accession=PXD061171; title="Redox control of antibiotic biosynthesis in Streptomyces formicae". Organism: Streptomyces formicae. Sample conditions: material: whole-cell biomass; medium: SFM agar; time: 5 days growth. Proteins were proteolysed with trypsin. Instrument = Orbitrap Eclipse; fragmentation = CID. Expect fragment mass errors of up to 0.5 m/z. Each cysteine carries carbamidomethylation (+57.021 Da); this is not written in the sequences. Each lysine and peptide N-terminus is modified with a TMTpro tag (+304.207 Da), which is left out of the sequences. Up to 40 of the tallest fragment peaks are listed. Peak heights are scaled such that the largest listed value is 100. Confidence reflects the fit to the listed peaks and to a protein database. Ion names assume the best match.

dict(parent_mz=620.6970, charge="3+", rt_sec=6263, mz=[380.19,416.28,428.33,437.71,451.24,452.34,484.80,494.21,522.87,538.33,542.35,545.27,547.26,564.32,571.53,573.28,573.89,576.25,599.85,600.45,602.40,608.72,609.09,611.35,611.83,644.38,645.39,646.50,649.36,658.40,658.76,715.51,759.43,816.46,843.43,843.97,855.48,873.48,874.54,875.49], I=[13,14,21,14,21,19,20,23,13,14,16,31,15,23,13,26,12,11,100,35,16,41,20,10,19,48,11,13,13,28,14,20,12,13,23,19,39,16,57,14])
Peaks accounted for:
416.28,y3 +QLR
545.27,y4 +E
644.38,y5 +V
715.51,y6 +A
816.46,y7 +T
873.48,y8 +G
646.50,b3 +LDL
759.43,b4 +L
874.54,b5 +D
522.87,b7^2 +LG
573.28,b8^2 +T
608.72,b9^2 +A
658.40,b10^2 +V
843.43,b13^2 +EQL
599.85,b9-H2O^2
437.71,y8^2 or b5^2
645.39,y5 13C
875.49,b5 13C
Candidate peptides:
1. LDLLDLGTAVEQLR: confident
Mods: only the fixed ones
Theoretical neutral mass: 1859.0689 Da
Error: +0.2 ppm
Intensity explained: 55%
Cleavages seen: 10 of 13
Protein match: Aminopeptidase YpdF (MP-, MA-, MS-, AP-, NP-specific) (KY5_1275c, A0A291Q451)
Protein positions: 123-136
Protein's organism: Streptomyces formicae
Neutral mass: 1859.069 Da
Order taken from the database: L1-L3, Q12-L13